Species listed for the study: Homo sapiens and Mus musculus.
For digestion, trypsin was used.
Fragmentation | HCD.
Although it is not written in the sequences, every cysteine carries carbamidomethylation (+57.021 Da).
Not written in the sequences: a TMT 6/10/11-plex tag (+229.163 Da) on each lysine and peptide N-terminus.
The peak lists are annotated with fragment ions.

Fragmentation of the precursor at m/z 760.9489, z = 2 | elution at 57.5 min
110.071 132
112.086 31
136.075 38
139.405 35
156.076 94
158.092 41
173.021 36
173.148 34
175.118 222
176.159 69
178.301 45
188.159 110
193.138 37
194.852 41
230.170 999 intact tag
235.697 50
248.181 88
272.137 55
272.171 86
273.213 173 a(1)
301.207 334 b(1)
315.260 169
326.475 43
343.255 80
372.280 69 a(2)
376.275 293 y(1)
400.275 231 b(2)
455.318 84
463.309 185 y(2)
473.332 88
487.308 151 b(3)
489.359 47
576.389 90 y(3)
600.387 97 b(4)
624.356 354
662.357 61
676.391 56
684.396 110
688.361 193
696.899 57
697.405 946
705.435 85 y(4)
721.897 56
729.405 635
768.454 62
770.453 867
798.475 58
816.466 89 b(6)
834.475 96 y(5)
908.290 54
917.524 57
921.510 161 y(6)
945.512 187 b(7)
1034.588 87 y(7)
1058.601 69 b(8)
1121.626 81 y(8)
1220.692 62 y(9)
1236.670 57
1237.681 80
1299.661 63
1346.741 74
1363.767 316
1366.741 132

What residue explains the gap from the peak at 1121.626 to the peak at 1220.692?
It works out to 99.066, which fits valine (V) (residue mass 99.068).

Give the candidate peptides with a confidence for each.
AVSLSEEISK - 99%

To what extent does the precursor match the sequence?
Calc. m/z 760.9504, error -2.0 ppm.

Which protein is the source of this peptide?
Prolactin-2A1 (Prl2a1, Q9JHK0, Mus musculus), residues 51 to 60.

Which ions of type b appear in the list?
b1, b2, b3, b4, b6, b7 and b8.